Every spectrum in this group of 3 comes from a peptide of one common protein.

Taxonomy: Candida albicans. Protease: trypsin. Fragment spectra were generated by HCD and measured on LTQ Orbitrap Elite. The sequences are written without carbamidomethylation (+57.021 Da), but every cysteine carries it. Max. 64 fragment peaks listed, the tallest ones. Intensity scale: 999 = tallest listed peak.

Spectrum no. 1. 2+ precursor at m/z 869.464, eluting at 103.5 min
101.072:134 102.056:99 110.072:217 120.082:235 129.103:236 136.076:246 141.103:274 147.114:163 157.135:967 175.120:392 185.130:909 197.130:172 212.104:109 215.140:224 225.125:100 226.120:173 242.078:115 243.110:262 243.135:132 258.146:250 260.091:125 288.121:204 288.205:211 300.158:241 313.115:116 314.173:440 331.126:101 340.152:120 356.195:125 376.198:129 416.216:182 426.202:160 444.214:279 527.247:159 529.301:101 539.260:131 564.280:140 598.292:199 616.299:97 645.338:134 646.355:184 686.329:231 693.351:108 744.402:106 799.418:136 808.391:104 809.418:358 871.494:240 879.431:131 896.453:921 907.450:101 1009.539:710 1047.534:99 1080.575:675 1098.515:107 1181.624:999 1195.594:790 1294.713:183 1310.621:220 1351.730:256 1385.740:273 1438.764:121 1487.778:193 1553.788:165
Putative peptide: IADSGLTALSYTQELR
Certainty: very strong, 99%
Fragment annotation:
101.072 134 imm. Q
102.056 99 imm. E
110.072 217 unassigned
120.082 235 unassigned
129.103 236 unassigned
136.076 246 imm. Y
141.103 274 unassigned
147.114 163 unassigned
157.135 967 a2
175.120 392 y1
185.130 909 b2
197.130 172 internal LT-H2O
212.104 109 unassigned
215.140 224 internal LT
225.125 100 internal EL-H2O
226.120 173 unassigned
242.078 115 internal DSG-H2O
243.110 262 unassigned
243.135 132 internal EL
258.146 250 internal SGL
260.091 125 internal DSG
288.121 204 unassigned
288.205 211 y2
300.158 241 b3
313.115 116 unassigned
314.173 440 unassigned
331.126 101 internal ADSG
340.152 120 unassigned
356.195 125 unassigned
376.198 129 unassigned
416.216 182 a5
426.202 160 b5-H2O
444.214 279 b5
527.247 159 unassigned
529.301 101 unassigned
539.260 131 unassigned
564.280 140 unassigned
598.292 199 unassigned
616.299 97 unassigned
645.338 134 unassigned
646.355 184 y5
686.329 231 unassigned
693.351 108 unassigned
744.402 106 unassigned
799.418 136 unassigned
808.391 104 unassigned
809.418 358 y6
871.494 240 unassigned
879.431 131 y7-NH3
896.453 921 y7
907.450 101 unassigned
1009.539 710 y8
1047.534 99 unassigned
1080.575 675 y9
1098.515 107 unassigned
1181.624 999 y10
1195.594 790 unassigned
1294.713 183 y11
1310.621 220 unassigned
1351.730 256 y12
1385.740 273 unassigned
1438.764 121 y13
1487.778 193 unassigned
1553.788 165 y14

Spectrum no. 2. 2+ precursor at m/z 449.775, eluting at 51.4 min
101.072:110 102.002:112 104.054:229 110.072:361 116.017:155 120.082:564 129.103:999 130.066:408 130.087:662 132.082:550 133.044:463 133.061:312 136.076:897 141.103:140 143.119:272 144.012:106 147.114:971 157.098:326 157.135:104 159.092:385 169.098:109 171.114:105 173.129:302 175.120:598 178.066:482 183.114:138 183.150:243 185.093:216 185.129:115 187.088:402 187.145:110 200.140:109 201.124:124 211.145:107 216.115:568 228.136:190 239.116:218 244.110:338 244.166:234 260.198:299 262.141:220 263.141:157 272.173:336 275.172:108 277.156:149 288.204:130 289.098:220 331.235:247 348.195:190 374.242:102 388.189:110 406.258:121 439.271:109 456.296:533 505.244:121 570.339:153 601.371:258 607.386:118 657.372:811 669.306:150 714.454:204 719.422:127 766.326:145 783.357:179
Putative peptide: SPLVQVGAK
Certainty: very strong, 99%
Fragment annotation:
101.072 110 imm. Q
102.002 112 unassigned
104.054 229 unassigned
110.072 361 unassigned
116.017 155 unassigned
120.082 564 unassigned
129.103 999 y1-H2O
130.066 408 unassigned
130.087 662 y1-NH3
132.082 550 unassigned
133.044 463 unassigned
133.061 312 unassigned
136.076 897 unassigned
141.103 140 unassigned
143.119 272 unassigned
144.012 106 unassigned
147.114 971 y1
157.098 326 a2
157.135 104 unassigned
159.092 385 unassigned
169.098 109 unassigned
171.114 105 unassigned
173.129 302 unassigned
175.120 598 unassigned
178.066 482 unassigned
183.114 138 unassigned
183.150 243 unassigned
185.093 216 b2
185.129 115 unassigned
187.088 402 unassigned
187.145 110 unassigned
200.140 109 y2-H2O
201.124 124 y2-NH3
211.145 107 unassigned
216.115 568 unassigned
228.136 190 unassigned
239.116 218 unassigned
244.110 338 unassigned
244.166 234 unassigned
260.198 299 unassigned
262.141 220 unassigned
263.141 157 unassigned
272.173 336 unassigned
275.172 108 y3
277.156 149 unassigned
288.204 130 unassigned
289.098 220 unassigned
331.235 247 unassigned
348.195 190 unassigned
374.242 102 y4
388.189 110 unassigned
406.258 121 y8²⁺
439.271 109 unassigned
456.296 533 unassigned
505.244 121 unassigned
570.339 153 unassigned
601.371 258 y6
607.386 118 unassigned
657.372 811 unassigned
669.306 150 unassigned
714.454 204 y7
719.422 127 unassigned
766.326 145 unassigned
783.357 179 unassigned

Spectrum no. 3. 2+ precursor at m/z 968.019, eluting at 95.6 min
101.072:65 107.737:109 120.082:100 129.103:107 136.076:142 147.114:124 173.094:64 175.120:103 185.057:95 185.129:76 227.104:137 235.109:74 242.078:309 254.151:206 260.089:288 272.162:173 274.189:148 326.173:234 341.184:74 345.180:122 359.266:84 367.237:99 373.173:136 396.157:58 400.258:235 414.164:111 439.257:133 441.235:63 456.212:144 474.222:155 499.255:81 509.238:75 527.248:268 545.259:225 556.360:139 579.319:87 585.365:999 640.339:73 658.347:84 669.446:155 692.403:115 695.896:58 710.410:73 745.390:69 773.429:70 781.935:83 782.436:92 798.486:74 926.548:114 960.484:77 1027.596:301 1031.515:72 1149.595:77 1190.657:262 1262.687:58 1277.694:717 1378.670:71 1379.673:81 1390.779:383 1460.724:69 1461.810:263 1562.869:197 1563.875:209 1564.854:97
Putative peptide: DSGLTALSYTQELRPGVK
Certainty: very strong, 99%
Fragment annotation:
101.072 65 imm. Q
107.737 109 unassigned
120.082 100 unassigned
129.103 107 y1-H2O
136.076 142 imm. Y
147.114 124 y1
173.094 64 internal TA
175.120 103 unassigned
185.057 95 b2-H2O
185.129 76 internal AL
227.104 137 unassigned
235.109 74 unassigned
242.078 309 b3-H2O
254.151 206 internal PGV
260.089 288 b3
272.162 173 internal GLT
274.189 148 unassigned
326.173 234 unassigned
341.184 74 unassigned
345.180 122 a4
359.266 84 unassigned
367.237 99 unassigned
373.173 136 b4
396.157 58 unassigned
400.258 235 y4
414.164 111 unassigned
439.257 133 unassigned
441.235 63 unassigned
456.212 144 b5-H2O
474.222 155 b5
499.255 81 unassigned
509.238 75 unassigned
527.248 268 b6-H2O
545.259 225 b6
556.360 139 y5
579.319 87 unassigned
585.365 999 unassigned
640.339 73 b7-H2O
658.347 84 b7
669.446 155 y6
692.403 115 unassigned
695.896 58 y12²⁺
710.410 73 unassigned
745.390 69 unassigned
773.429 70 y14-NH3²⁺
781.935 83 y14²⁺
782.436 92 y14²⁺ M+1
798.486 74 y7
926.548 114 y8
960.484 77 unassigned
1027.596 301 y9
1031.515 72 unassigned
1149.595 77 unassigned
1190.657 262 y10
1262.687 58 unassigned
1277.694 717 y11
1378.670 71 unassigned
1379.673 81 b13
1390.779 383 y12
1460.724 69 unassigned
1461.810 263 y13
1562.869 197 y14
1563.875 209 y14 M+1
1564.854 97 unassigned

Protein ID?
Mitochondrial outer membrane protein porin (POR1, P83781).

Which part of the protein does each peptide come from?
SPLVQVGAK (197-205), IADSGLTALSYTQELR (236-251), DSGLTALSYTQELRPGVK (238-255).

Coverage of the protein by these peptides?
That is 29 of 282 residues, so 10%.